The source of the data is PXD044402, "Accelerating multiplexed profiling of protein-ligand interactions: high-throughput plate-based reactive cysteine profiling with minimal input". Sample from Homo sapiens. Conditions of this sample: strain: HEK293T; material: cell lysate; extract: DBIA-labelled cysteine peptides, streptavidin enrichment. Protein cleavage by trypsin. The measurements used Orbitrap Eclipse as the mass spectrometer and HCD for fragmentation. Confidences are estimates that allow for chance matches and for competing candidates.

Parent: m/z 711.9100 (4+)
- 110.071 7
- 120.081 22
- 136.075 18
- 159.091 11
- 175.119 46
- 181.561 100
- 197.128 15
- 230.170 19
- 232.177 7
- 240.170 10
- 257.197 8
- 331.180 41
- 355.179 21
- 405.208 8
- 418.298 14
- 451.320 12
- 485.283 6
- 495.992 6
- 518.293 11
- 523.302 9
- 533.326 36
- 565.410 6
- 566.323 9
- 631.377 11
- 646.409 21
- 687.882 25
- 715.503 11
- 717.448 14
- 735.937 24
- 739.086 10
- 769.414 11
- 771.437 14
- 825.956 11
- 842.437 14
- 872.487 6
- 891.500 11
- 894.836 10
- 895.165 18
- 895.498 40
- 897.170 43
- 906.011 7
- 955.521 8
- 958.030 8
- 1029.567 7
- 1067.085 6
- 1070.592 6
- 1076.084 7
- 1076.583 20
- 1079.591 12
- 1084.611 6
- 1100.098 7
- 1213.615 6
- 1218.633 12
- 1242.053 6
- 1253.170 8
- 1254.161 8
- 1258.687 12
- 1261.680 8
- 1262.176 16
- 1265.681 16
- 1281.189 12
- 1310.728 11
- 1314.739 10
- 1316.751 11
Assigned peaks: 175.119 y1; 533.326 b2; 687.882 b10²⁺; 735.937 y9²⁺; 646.409 b3; 136.075 imm. Y; 418.298 b1; 771.437 y17³⁺; 717.448 b4; 825.956 b12²⁺; 769.414 b11²⁺; 518.293 y4; 631.377 y5; 523.302 b7²⁺; 405.208 y3; 958.030 y13²⁺
Peptide: (tmtpro)-LDLAGRDLTDYLMK(tmtpro)ILTER
Probability: 99%
Chemical formula: C114[13C]14H216N28[15N]4O37S | Monoisotopic mass: 2843.6076 Da | Explained intensity: 29% | Residues whose order the peaks leave open: G5-R6, L8-D10, M13-K14, T17-E18